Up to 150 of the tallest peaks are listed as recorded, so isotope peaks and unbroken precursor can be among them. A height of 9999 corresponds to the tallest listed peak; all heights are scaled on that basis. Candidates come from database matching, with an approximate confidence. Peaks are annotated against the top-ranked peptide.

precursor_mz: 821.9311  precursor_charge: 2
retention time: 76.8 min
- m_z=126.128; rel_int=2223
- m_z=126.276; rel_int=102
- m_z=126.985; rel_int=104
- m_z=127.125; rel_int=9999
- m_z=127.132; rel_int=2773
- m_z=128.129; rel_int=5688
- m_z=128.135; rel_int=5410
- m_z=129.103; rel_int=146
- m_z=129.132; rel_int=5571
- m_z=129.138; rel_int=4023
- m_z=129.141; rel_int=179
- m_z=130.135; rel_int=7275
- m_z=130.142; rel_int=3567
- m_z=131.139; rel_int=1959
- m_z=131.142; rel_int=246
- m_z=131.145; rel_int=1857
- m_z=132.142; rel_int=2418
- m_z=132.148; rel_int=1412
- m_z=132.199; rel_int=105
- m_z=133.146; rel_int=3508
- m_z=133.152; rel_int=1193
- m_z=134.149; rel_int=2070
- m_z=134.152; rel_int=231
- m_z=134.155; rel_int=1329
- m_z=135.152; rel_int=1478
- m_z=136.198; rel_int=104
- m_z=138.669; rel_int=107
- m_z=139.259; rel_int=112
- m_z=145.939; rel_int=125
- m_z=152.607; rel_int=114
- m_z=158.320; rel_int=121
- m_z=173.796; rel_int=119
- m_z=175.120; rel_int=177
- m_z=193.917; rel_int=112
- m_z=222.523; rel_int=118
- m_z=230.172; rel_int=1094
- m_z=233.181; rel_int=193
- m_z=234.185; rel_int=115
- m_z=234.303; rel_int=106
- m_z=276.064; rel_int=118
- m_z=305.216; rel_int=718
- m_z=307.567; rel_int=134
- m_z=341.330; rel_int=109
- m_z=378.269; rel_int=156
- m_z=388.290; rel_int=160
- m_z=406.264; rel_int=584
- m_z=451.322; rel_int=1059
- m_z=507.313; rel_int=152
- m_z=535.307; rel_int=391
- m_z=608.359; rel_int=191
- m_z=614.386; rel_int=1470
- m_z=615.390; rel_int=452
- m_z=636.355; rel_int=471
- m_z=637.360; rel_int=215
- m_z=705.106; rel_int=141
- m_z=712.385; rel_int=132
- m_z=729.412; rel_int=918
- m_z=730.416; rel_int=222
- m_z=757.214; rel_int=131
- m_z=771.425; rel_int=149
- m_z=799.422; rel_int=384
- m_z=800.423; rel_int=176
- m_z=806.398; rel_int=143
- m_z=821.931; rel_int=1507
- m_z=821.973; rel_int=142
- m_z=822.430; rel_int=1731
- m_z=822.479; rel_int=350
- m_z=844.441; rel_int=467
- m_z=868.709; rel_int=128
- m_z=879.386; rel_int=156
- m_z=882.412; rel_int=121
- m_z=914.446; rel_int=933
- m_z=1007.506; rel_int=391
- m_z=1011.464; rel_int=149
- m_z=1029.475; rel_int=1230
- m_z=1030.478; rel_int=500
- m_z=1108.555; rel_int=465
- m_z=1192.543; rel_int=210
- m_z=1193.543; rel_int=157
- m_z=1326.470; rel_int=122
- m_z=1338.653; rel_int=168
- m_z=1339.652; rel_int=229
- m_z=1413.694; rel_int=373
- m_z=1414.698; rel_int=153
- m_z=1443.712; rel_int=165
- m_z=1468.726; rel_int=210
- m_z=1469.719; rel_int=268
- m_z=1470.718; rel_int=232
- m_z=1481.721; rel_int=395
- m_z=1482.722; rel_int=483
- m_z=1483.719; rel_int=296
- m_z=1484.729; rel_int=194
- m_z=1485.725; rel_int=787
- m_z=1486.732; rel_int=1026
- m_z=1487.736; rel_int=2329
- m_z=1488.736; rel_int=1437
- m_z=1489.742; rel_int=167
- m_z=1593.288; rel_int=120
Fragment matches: 126.128 is tag reporter; 127.125 is tag reporter; 127.132 is tag reporter; 128.129 is tag reporter; 128.135 is tag reporter; 129.132 is tag reporter; 129.138 is tag reporter; 129.141 is tag reporter; 130.135 is tag reporter; 130.142 is tag reporter; 131.139 is tag reporter; 131.142 is tag reporter; 131.145 is tag reporter; 132.142 is tag reporter; 132.148 is tag reporter; 133.146 is tag reporter; 133.152 is tag reporter; 134.149 is tag reporter; 134.152 is tag reporter; 134.155 is tag reporter; 135.152 is tag reporter; 305.216 is cleaved tag; 378.269 is a1; 406.264 is b1; 451.322 is y1; 507.313 is a2; 535.307 is b2; 608.359 is a3; 614.386 is y2; 615.390 is y2 isotope; 636.355 is b3; 637.360 is b3 isotope; 712.385 is y3-NH3; 729.412 is y3; 730.416 is y3 isotope; 771.425 is a4; 799.422 is b4; 800.423 is b4 isotope; 821.931 is p²⁺; 822.430 is p²⁺ isotope; 844.441 is y4; 914.446 is b5; 1007.506 is y5; 1011.464 is b6-H2O; 1029.475 is b6; 1030.478 is b6 isotope; 1108.555 is y6; 1192.543 is b7; 1193.543 is b7 isotope
Sequences that fit:
1) [+304.2071]-TETYDDYK[+304.2071] - 99%
Mods: a TMTpro tag on the N-terminus and a TMTpro tag on K8; Calculated mass: 1641.8383 Da; Error: +5.7 ppm; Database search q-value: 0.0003; Source protein: Microtubule-associated protein 2 (Map2, P20357); Protein positions: 1371-1378; Species: Mus musculus

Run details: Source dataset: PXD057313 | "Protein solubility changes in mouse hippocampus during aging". In terms of species, the sample is from Mus musculus. Sample conditions: run type: fraction series; material: hippocampus; fraction: 27. Protein digestion was performed with trypsin. The measurements used Orbitrap Exploris 480 as the mass spectrometer and HCD for fragmentation.